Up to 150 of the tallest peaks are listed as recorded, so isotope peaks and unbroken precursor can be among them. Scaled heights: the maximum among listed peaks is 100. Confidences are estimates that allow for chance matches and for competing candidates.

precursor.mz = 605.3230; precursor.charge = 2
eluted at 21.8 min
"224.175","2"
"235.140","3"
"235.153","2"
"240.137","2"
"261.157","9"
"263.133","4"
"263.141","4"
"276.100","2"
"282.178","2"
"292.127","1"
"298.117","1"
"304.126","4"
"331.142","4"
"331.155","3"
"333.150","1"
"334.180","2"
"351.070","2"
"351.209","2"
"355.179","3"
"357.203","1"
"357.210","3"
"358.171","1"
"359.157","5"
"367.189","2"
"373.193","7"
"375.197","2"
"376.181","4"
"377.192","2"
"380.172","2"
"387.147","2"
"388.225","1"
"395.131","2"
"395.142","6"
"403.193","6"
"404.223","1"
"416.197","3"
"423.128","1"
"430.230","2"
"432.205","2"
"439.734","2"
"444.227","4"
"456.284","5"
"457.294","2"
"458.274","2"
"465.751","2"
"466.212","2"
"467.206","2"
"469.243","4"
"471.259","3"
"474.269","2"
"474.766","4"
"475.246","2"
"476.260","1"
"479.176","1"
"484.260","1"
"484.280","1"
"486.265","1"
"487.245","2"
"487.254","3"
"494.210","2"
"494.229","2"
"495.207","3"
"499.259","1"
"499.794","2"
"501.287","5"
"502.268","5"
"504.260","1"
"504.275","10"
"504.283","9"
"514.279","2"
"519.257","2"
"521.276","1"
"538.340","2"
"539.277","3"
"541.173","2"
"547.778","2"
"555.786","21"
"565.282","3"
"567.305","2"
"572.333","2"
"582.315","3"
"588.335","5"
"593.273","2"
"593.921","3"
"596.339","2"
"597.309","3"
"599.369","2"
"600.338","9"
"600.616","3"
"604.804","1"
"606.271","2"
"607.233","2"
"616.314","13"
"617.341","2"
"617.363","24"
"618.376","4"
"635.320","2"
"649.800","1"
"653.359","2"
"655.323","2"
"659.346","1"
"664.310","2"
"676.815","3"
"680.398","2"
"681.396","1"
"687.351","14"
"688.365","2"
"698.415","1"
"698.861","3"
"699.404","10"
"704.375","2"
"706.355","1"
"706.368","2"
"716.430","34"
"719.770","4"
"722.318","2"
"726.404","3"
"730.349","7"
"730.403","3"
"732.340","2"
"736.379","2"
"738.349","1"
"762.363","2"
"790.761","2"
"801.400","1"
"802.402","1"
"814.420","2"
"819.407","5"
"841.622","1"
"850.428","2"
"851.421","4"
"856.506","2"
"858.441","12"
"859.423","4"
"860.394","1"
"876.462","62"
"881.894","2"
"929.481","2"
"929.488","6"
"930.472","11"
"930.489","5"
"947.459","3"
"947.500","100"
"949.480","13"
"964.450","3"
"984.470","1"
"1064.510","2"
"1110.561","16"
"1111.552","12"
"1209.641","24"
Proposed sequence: VYAC[Carbamidomethyl]VIKDNK (0.99)
PTMs: carbamidomethylation on C4; Chemical formula: C53H88N14O16S; Precursor mass error: +7.5 ppm; Bonds covered: 8 of 9; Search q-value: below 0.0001; Precursor neutral mass: 1208.631 Da
Peak assignments: 947.500: y8, 876.462: y7, 716.430: y6, 617.363: y5, 555.786: y9++, 1110.561: y9, 949.480: b8, 858.441: y7-H2O, 930.472: y8-NH3, 504.275: y4, 699.404: y6-NH3, 600.338: y5-NH3, 261.157: y2, 373.193: internal C[Carbamidomethyl]VI, 929.488: y8-H2O, 395.142: internal YAC[Carbamidomethyl], 930.489: y8-H2O iso1, 359.157: y3-NH3, 501.287: internal C[Carbamidomethyl]VIK, 456.284: internal VIKD, 263.141: b2, 376.181: y3, 331.142: internal AC[Carbamidomethyl]V, 859.423: y7-NH3, 444.227: internal AC[Carbamidomethyl]VI, 235.140: a2, 487.254: y4-NH3, 565.282: a5, 471.259: internal IKDN, 706.368: b6, 494.210: b4, 430.230: y7-NH3++, 334.180: b3, 466.212: a4, 475.246: b8++, 593.273: b5, 358.171: y3-H2O, 486.265: y4-H2O, 698.415: y6-H2O

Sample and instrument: The biological material was derived from Chryseobacterium nematophagum. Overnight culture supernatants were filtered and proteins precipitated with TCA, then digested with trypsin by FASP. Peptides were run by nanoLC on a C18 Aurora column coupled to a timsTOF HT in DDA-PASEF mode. Experimental condition: material: culture supernatant (secreted proteins); time: overnight culture; extract: TCA precipitation. Protease: trypsin. Recorded on timsTOF HT.